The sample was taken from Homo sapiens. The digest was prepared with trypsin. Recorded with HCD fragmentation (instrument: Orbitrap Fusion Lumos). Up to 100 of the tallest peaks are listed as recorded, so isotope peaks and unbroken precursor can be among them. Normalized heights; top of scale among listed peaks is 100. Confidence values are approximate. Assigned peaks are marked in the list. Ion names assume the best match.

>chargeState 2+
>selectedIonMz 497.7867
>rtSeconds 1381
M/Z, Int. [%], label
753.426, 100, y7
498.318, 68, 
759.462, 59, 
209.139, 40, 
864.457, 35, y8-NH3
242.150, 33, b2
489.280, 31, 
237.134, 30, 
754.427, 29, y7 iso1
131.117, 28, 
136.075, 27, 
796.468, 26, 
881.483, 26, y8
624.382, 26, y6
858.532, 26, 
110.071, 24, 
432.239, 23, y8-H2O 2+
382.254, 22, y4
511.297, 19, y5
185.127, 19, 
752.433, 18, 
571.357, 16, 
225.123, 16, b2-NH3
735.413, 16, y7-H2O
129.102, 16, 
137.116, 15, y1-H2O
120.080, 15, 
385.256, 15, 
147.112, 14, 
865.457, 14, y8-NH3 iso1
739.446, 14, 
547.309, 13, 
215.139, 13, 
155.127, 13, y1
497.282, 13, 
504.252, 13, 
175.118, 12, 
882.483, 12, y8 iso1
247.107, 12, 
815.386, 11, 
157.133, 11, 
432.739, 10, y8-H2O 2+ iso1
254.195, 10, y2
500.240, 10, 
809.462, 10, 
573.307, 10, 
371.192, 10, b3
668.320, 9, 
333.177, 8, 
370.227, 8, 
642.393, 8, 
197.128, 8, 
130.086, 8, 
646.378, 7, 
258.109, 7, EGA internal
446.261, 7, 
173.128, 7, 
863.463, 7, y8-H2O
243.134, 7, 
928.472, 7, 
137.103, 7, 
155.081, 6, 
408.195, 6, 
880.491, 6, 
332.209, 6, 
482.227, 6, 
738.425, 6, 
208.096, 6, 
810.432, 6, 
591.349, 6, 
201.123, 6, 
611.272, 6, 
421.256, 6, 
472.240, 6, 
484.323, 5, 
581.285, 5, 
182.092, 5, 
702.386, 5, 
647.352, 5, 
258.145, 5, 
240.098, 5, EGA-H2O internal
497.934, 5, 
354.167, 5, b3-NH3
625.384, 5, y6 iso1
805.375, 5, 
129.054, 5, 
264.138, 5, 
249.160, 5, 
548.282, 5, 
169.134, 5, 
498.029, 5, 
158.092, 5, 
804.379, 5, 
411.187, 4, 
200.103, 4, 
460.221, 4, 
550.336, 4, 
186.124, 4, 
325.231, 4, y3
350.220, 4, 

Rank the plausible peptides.
LQELEGAVK[Label:13C(6)15N(2)]
Assignment confidence: 0.99
Also possible: none close